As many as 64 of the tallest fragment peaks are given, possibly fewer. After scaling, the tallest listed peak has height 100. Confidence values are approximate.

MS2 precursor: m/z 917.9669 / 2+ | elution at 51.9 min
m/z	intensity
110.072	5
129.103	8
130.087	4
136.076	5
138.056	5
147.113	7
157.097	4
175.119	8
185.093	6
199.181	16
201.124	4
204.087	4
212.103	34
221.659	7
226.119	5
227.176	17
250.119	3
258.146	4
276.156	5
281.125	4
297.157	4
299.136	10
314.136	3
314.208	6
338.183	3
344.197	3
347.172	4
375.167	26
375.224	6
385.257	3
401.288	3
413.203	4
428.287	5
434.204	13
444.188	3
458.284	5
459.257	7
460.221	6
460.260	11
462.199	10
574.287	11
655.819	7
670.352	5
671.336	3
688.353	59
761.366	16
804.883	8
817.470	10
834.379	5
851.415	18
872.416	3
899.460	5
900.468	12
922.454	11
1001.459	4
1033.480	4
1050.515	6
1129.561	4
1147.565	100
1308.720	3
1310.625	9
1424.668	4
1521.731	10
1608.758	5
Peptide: ILSPNYPQAYPSEVEK - very high
PTMs: none
Cleavages seen: 11 of 15
Observed mass: 1833.919 Da
Ion assignments: 129.10 -> y1-18, 130.09 -> y1-17, 136.08 -> Y immonium, 147.11 -> y1, 157.10 -> SP-28 internal, 185.09 -> SP internal, 199.18 -> a2, 201.12 -> LS internal, 212.10 -> PN internal, 226.12 -> PQ internal, 227.18 -> b2, 258.15 -> y2-18, 276.16 -> y2, 281.13 -> SPN-18 internal, 297.16 -> PQA internal, 299.14 -> SPN internal, 314.14 -> PSE internal, 314.21 -> b3, 375.17 -> PNY internal, 375.22 -> y3, 413.20 -> PSEV internal, 460.22 -> YPQA internal, 462.20 -> SPNY internal, 574.29 -> y10^2+, 655.82 -> y11^2+, 670.35 -> b6-18, 671.34 -> b6-17, 761.37 -> y13^2+, 804.88 -> y14^2+, 851.42 -> y7, 922.45 -> y8, 1033.48 -> y9-17, 1050.52 -> y9, 1129.56 -> b10-18, 1310.63 -> y11, 1424.67 -> y12, 1521.73 -> y13, 1608.76 -> y14

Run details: Sample organism: Homo sapiens. Sample conditions: material: bladder tissue; method: LC-MS/MS, Q Exactive HF. Peptide fragmentation: HCD.